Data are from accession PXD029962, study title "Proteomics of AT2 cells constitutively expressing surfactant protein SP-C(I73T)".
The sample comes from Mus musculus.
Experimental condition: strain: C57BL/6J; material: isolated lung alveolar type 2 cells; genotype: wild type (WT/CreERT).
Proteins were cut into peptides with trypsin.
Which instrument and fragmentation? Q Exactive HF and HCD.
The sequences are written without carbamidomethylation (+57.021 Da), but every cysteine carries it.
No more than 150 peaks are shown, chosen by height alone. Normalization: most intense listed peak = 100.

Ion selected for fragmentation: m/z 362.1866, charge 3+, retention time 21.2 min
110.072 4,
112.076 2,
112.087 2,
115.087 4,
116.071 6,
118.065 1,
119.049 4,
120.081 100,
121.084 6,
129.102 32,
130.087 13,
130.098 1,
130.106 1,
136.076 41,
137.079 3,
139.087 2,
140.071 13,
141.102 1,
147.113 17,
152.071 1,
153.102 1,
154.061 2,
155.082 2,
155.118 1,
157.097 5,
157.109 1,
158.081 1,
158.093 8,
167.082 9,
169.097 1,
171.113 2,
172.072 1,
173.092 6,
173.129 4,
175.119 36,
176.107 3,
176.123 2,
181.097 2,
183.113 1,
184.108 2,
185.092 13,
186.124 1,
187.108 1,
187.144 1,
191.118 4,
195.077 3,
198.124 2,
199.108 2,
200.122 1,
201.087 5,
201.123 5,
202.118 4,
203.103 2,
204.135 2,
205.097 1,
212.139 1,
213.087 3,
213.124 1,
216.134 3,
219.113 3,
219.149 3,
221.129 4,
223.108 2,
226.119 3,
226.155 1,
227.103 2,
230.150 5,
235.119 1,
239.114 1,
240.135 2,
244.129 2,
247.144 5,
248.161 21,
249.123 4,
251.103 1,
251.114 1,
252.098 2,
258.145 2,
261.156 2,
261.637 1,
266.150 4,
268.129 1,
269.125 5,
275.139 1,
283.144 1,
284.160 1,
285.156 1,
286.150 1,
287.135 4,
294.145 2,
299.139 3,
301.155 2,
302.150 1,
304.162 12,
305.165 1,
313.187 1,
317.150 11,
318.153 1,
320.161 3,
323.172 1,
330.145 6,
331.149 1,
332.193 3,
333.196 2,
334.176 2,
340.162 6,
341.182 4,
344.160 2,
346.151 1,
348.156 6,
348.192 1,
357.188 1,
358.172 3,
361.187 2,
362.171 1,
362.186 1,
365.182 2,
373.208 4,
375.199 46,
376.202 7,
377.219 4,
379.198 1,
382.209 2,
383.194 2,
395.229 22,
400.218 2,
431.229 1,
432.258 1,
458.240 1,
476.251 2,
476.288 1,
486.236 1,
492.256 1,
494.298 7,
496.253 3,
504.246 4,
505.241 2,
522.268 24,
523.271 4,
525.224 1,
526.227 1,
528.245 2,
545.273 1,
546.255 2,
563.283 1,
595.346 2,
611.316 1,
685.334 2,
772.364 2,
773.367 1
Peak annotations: y1 175.12; y2 304.16; y3 375.20; y4 522.27; y4++ 261.64; y5 685.33; y6 772.36; b2 216.13; b3 313.19; b3++ 157.10; b4 400.22; b5 563.28; y1-H2O 157.11; y1-NH3 158.09; y2-H2O 286.15; y2-NH3 287.14; y3-H2O 357.19; y3-NH3 358.17; y4-NH3 505.24; b2-H2O 198.12; b2-NH3 199.11; b4-H2O 382.21; b4-NH3 383.19; b5-H2O 545.27; b5-NH3 546.26; p+++ 362.19; int PS-H2O 167.08; int AE-CO 173.09; int PS 185.09; int FA-CO 191.12; int AE 201.09; int FA 219.11; int SY-CO 223.11; int KP 226.16; int SY 251.10; int PSY-H2O 330.15; int PSY 348.16; int KPSY 476.25; imm(R-NH3) 112.09; imm(F) 120.08; imm(Y) 136.08; imm(F) isotope 121.08; imm(Y) isotope 137.08; y1 isotope 176.12; y2 isotope 305.17; int PSY-H2O isotope 331.15; y3 isotope 376.20; y4 isotope 523.27; y6 isotope 773.37
First choice: SKPSYFAER (0.95)
Mods: none; Elemental formula: C49H73N13O15; Precursor error: +2.8 ppm; Bond coverage: 7 of 8; Measured neutral mass: 1083.538 Da; Order taken from the database: S1-K2